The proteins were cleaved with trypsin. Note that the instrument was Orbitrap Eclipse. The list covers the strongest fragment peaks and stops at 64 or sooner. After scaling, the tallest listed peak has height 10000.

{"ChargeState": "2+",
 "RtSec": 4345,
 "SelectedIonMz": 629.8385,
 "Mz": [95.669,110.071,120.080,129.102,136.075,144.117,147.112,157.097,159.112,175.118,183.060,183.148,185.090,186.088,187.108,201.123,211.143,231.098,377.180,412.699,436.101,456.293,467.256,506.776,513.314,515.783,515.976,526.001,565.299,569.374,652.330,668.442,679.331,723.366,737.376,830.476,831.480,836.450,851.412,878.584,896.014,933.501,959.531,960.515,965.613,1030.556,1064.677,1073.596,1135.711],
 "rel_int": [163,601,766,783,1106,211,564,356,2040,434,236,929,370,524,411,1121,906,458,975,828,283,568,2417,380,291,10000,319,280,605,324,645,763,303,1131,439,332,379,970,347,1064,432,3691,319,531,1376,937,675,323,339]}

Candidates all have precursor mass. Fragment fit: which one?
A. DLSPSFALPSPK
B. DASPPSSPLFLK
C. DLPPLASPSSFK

Candidate C.

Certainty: 99%
Assigned peaks: 120.080 immonium F | 129.102 y1-H2O | 147.112 y1 | 157.097 internal SP-CO | 183.148 internal LP-CO | 185.090 internal SP | 201.123 a2 | 211.143 internal LP | 467.256 y9(2+) | 506.776 y10-H2O(2+) | 515.783 y10(2+) | 565.299 y5 | 652.330 y6 | 723.366 y7 | 836.450 y8 | 933.501 y9 | 1030.556 y10